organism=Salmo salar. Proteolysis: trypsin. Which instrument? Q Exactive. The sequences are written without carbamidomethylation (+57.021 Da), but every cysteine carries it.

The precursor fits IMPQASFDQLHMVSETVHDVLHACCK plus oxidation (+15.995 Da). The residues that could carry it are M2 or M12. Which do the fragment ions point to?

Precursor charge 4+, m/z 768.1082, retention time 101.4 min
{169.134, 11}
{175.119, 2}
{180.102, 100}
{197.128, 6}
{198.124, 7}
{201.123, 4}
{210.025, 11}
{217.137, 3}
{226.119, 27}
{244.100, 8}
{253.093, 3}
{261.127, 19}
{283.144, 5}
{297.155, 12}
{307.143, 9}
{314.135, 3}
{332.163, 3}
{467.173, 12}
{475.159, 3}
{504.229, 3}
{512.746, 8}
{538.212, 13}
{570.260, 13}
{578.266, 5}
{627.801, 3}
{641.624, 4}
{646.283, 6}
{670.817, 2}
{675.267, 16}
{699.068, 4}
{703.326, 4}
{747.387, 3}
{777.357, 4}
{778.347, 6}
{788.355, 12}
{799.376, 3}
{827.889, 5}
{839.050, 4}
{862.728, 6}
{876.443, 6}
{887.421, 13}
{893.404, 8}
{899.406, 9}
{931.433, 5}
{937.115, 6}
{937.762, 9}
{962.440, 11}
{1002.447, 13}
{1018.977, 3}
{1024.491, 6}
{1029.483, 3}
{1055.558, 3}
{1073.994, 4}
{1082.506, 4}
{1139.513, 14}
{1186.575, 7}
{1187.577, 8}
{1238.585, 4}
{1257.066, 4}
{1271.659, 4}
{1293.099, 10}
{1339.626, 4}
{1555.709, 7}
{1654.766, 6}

The position is M2, as in IM(ox)PQASFDQLHMVSETVHDVLHACCK. The ion evidence from b2 at 261.127, y15(2+) at 893.404 and y18(2+) at 1082.506 matches a modified M2 and not a modification on M12.

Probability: 99%
Peak labels: 307.143 -> y2, 467.173 -> y3, 538.212 -> y4, 675.267 -> y5, 788.355 -> y6, 887.421 -> y7, 1002.447 -> y8, 1139.513 -> y9, 570.260 -> y9(2+), 1238.585 -> y10, 1339.626 -> y11, 1555.709 -> y13, 778.347 -> y13(2+), 1654.766 -> y14, 827.889 -> y14(2+), 893.404 -> y15(2+), 641.624 -> y16(3+), 1082.506 -> y18(2+), 1257.066 -> y21(2+), 261.127 -> b2, 1073.994 -> y18-NH3(2+), 197.128 -> b2-CH4SO, 1293.099 -> b23-H2O(2+), 297.155 -> internal-PQA, 646.283 -> internal-PQASFD